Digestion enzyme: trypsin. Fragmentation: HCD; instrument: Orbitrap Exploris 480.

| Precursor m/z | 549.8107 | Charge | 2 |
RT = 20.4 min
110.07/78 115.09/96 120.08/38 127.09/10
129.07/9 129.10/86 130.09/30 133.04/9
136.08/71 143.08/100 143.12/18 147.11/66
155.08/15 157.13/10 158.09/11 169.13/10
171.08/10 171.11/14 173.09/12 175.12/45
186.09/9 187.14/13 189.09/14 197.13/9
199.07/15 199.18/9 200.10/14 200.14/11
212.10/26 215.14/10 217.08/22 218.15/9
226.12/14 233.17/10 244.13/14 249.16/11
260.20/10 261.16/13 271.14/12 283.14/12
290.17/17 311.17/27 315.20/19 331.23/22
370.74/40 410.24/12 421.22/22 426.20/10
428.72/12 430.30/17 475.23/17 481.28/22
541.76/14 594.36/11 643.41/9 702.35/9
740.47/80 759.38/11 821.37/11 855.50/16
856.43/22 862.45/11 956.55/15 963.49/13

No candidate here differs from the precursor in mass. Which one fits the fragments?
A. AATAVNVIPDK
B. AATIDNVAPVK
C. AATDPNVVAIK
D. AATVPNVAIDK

C
Count of matched b and y ions: 5 for A, 5 for B, 11 for C and 5 for D.

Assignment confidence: 0.99
Interpreted peaks: 147.11 -> y1, 260.20 -> y2, 331.23 -> y3, 430.30 -> y4, 643.41 -> y6, 740.47 -> y7, 370.74 -> y7²⁺, 855.50 -> y8, 956.55 -> y9, 143.08 -> b2, 244.13 -> b3, 129.10 -> y1-H2O, 130.09 -> y1-NH3, 226.12 -> b3-H2O, 115.09 -> a2, 311.17 -> internal PNV, 410.24 -> internal PNVV, 426.20 -> internal DPNV, 481.28 -> internal PNVVA, 594.36 -> internal PNVVAI
Likely interfering peptide: AAQYVAANPGQVC[Carbamidomethyl]PAK/3 at m/z 548.94, with 218.15 -> y2, 271.14 -> b3, 315.20 -> y3, 475.23 -> y4, 759.38 -> y7